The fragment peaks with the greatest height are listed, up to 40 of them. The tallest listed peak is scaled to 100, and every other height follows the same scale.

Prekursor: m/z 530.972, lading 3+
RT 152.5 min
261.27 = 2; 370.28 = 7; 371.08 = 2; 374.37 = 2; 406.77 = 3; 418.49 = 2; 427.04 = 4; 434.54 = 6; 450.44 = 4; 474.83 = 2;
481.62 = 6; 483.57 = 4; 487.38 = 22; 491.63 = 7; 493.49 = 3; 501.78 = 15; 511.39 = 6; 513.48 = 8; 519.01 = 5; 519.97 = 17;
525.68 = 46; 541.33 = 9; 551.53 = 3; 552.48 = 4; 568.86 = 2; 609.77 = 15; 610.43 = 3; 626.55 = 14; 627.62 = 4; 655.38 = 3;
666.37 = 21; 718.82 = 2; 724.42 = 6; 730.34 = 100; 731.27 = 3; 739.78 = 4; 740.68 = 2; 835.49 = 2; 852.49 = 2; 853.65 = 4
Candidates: {"(tmt)-VALILQNVDLQN, carrying a sodium ion in place of a proton (+21.982 Da) at an undetermined site": "fairly high"}
From protein: 1,4-alpha-glucan-branching enzyme (Gbe1, Q9D6Y9) | Position in protein: 691-702 | Organism: Mus musculus
Peak annotations:
261.27: y2
374.37: y3
434.54: b6^2
511.39: y4
513.48: b3
541.33: b8^2
609.77: b9^2
610.43: y5
626.55: b4
627.62: b4 isotope
666.37: b10^2
724.42: y6
730.34: b11^2
739.78: b5
740.68: b5 isotope
835.49: y7-17
852.49: y7

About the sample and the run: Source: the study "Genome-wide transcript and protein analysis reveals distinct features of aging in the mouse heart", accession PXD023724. Taxon: Mus musculus. Recorded for this sample: strain: Diversity Outbred; material: heart; mixed in run: 10 mice of ages 6, 12 and 18 months, both sexes. The proteins underwent trypsin digestion. Precursors were fragmented using CID; instrument: Orbitrap Fusion. Fragment tolerance: 0.5 m/z.